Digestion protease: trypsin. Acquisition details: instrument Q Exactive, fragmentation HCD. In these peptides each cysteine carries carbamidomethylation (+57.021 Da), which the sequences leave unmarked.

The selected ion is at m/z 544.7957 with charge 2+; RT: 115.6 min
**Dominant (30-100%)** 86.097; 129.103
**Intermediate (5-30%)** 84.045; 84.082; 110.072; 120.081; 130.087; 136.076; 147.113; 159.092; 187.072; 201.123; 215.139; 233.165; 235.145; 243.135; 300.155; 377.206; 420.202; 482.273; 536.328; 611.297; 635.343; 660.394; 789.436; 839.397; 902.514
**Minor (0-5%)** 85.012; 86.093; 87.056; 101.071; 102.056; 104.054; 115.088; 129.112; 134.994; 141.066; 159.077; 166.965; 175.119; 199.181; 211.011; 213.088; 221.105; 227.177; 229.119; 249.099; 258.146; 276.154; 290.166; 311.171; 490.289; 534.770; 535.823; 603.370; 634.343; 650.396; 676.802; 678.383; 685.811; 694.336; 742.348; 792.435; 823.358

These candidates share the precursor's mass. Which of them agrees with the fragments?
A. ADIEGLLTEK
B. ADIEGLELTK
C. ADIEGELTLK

A
Matching the b and y ions to the spectrum gives 10 for A, 8 for B and 7 for C.

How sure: confident, 99%
Assigned peaks: 86.097 [imm. L/I], 129.103 [y1-H2O], 660.394 [y6], 789.436 [y7], 147.113 [y1], 84.082 [imm. K-NH3], 187.072 [b2], 300.155 [b3], 130.087 [y1-NH3], 215.139 [LT internal], 377.206 [y3], 201.123 [DI-CO internal], 902.514 [y8], 243.135 [IE internal], 84.045 [imm. E-H2O], 199.181 [LL-CO internal], 258.146 [y2-H2O], 102.056 [imm. E], 159.077 [a2], 276.154 [y2], 490.289 [y4], 229.119 [DI internal], 603.370 [y5], 227.177 [LL internal]